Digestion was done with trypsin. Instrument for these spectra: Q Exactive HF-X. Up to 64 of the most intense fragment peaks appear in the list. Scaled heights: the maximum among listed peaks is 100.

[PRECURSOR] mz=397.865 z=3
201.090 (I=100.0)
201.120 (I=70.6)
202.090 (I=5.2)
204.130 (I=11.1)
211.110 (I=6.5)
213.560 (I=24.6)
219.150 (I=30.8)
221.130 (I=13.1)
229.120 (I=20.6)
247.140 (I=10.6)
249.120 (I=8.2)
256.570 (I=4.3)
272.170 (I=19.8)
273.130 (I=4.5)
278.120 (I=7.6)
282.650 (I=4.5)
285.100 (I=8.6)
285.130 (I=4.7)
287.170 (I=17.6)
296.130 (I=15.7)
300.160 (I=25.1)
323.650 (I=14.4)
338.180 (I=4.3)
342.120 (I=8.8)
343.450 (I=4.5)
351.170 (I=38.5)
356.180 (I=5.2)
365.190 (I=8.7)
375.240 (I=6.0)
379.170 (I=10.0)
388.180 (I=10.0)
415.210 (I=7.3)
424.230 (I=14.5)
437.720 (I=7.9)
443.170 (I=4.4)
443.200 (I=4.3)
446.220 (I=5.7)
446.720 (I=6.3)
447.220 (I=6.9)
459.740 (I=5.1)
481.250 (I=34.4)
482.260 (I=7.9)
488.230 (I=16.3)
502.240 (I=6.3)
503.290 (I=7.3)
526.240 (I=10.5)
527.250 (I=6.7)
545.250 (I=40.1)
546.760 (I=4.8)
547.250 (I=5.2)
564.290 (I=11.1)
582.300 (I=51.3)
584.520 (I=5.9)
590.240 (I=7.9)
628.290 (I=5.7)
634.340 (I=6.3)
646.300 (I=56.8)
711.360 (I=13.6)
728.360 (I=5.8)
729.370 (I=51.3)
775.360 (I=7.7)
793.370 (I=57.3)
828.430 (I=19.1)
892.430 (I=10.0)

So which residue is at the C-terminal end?
K = lysine.

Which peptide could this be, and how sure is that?
VAEVFTGHM(ox)GK
Assignment confidence: 0.99

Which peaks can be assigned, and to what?
y5 2+: 273.130
y3-CH4SO: 287.170
b3: 300.160
y6 2+: 323.650
y3: 351.170
y7-H2O 2+: 388.180
y4-CH4SO: 424.230
y8-H2O 2+: 437.720
internal TGHM(ox): 443.170
y8 2+: 446.720
y8 2+ M+1: 447.220
y5-CH4SO: 481.250
y4: 488.230
y9-H2O 2+: 502.240
y5: 545.250
y10 2+: 546.760
y6-CH4SO: 582.300
y6-H2O: 628.290
y6: 646.300
y7-CH4SO: 729.370
y7-H2O: 775.360
y7: 793.370
y8: 892.430

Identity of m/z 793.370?
The peak at m/z 793.370 is y7: the last 7 residues (FTGHMGK), charge 1+.

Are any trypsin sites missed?
Zero missed sites.